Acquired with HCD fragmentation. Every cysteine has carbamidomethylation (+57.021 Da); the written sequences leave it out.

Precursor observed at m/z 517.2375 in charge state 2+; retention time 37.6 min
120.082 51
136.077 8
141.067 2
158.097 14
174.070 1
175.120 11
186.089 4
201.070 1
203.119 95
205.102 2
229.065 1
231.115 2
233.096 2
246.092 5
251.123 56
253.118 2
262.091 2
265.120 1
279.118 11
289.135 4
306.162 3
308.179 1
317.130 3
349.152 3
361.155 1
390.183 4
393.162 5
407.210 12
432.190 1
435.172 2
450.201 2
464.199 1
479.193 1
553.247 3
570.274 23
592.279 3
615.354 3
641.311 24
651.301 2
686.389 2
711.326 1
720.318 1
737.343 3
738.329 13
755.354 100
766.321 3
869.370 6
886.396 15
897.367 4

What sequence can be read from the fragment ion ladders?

The precursor appears at m/z 517.2375 with charge 2+; its neutral mass is 1032.460 Da.

y series from the C-terminal end, starting value H2O + H+ (19.018):
y1 175.120: +156.102 = R
y2 306.162: +131.042 = M
y3 407.210: +101.048 = T
y4 570.274: +163.064 = Y
y5 641.311: +71.037 = A
y6 755.354: +114.043 = N
y7 886.396: +131.042 = M
MH+ minus the last y ion: 147.07 = F

b series (read from the N-terminus; start 1.007, a proton):
b2 279.118: +278.111 = possibly F + M (order not shown)
b3 393.162: +114.044 = N
b4 464.199: +71.037 = A

The peptide in the match is FMNAYTMR, at 1032.452 Da by calculation.

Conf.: 99%
Annotated peaks: y6 (755.354) | a2 (251.123) | immonium F (120.082) | y5 (641.311) | y4 (570.274) | y7 (886.396) | y6-17 (738.329) | y3 (407.210) | y1 (175.120) | b2 (279.118) | immonium Y (136.077) | y7-17 (869.370) | b3 (393.162) | int. MN (246.092) | y2-17 (289.135) | y3-17 (390.183) | int. NA (186.089) | y2 (306.162) | int. NAY (349.152) | y4-17 (553.247) | int. MNA (317.130) | y6-18 (737.343) | int. TM-28 (205.102) | int. TM (233.096) | int. NAYT (450.201) | int. YT (265.120) | b4 (464.199)